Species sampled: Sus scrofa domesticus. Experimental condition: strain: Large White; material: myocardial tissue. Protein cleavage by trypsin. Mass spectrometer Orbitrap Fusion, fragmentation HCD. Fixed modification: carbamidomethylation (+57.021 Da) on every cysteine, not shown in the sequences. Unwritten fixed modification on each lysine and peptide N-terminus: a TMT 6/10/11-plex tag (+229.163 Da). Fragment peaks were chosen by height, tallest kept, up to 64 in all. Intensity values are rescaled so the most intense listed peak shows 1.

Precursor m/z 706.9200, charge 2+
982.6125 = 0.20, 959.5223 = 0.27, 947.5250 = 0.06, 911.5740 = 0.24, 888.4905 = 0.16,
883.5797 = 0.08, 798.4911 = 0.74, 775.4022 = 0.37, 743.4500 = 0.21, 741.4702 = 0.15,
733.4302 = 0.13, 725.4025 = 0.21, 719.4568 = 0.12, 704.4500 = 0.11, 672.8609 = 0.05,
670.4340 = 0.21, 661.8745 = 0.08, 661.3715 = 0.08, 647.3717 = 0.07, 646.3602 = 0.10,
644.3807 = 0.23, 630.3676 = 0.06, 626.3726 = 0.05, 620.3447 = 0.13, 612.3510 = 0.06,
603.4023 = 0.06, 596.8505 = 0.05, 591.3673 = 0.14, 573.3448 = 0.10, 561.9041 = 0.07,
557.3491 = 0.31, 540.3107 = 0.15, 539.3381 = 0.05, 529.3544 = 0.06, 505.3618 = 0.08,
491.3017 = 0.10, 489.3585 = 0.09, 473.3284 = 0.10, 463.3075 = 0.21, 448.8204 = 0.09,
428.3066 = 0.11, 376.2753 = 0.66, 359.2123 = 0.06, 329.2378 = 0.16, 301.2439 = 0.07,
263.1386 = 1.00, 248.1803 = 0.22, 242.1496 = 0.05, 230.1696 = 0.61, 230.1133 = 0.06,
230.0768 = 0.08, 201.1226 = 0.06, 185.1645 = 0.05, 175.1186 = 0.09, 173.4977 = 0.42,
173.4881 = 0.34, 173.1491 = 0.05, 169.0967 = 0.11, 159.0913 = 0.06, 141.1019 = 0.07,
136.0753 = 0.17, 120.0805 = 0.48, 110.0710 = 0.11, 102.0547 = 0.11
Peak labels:
263.1386,y2 +PF
329.2378,b1 +V
428.3066,b2 +V
557.3491,b3 +E
670.4340,b4 +L
741.4702,b5 +A
798.4911,b6 +G
911.5740,b7 +L
982.6125,b8 +A
539.3381,b3-H2O
301.2439,a1
529.3544,a3
883.5797,a7
242.1496,int. LAG
102.0547,Imm-E
120.0805,Imm-F
230.1696,intact tag
Possible sequences:
1) VVELAGLAPAPF [99%]
Intensity explained: 42%
Backbone bonds with an ion: 9 of 11
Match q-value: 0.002
Observed mass: 1411.825 Da
Residues the ladder does not order: P9-A10, P11-F12